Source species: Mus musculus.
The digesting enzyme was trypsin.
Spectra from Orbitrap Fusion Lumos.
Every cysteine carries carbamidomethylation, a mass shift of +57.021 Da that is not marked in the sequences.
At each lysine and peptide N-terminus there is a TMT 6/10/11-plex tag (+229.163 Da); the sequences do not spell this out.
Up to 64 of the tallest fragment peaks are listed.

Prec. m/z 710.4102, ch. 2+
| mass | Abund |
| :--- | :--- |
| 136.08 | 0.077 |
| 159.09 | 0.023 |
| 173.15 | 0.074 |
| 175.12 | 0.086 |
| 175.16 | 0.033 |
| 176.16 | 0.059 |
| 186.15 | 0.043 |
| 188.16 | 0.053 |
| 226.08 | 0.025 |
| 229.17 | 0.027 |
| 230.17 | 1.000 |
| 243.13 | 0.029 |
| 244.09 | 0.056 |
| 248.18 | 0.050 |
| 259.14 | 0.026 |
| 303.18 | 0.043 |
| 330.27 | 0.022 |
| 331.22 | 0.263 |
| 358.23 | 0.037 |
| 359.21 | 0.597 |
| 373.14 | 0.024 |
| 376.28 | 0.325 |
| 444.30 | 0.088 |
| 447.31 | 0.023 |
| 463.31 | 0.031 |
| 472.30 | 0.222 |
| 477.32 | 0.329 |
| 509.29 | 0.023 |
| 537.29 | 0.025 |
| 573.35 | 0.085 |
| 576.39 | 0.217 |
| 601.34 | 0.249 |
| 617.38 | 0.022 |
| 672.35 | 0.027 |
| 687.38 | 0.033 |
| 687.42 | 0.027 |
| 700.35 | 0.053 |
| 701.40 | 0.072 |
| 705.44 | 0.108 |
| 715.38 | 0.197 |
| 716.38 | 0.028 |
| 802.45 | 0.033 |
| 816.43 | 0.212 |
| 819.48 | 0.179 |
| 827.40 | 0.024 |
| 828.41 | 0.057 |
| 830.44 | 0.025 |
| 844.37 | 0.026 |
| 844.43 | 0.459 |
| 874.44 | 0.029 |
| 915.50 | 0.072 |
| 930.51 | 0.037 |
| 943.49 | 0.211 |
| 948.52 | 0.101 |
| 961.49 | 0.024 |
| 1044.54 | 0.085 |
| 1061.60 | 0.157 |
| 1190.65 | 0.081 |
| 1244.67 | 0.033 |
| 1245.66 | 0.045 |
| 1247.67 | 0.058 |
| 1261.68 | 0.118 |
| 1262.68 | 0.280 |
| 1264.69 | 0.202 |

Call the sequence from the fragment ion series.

The precursor's neutral mass is 1418.806 Da, given m/z 710.4102 and charge 2+.

y ladder, read from the C-terminal end, beginning with water plus a proton (19.018):
y1 376.28: +357.26 = K(+229.16)
y2 477.32: +101.04 = T
y3 576.39: +99.07 = V
y4 705.44: +129.05 = E
y5 819.48: +114.04 = N
y6 948.52: +129.04 = E
y7 1061.60: +113.08 = L/I
Interval from the last y ion to the full peptide (MH+): 358.21 = E with the terminal +229.16

The b series is read from the N-terminus and starts from a proton (1.007):
b1 359.21: +358.20 = E with the terminal +229.16
b2 472.30: +113.09 = L/I
b3 601.34: +129.04 = E
b4 715.38: +114.04 = N
b5 844.43: +129.05 = E
b6 943.49: +99.06 = V
b7 1044.54: +101.05 = T
From: last b ion; to: whole peptide (MH+ - H2O); difference: 357.26 = K(+229.16)

ELENEVTK, calculated mass 1418.802 Da, is the peptide that was matched. The ladders do not distinguish L from I.

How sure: firm, 99%
Explained peaks:
ion	m/z
y_1	376.28
y_2	477.32
y_3	576.39
y_4	705.44
y_5	819.48
y_6	948.52
y_7	1061.60
b_1	359.21
b_2	472.30
b_3	601.34
b_4	715.38
b_5	844.43
b_6	943.49
b_7	1044.54
y_4-18	687.42
y_5-17	802.45
y_6-18	930.51
b_5-17	827.40
a_1	331.22
a_2	444.30
a_3	573.35
a_4	687.38
a_5	816.43
a_6	915.50
precursor-18^2	701.40
EN-18 internal	226.08
LE internal	243.13
EN internal	244.09
ENE internal	373.14
tag ion	230.17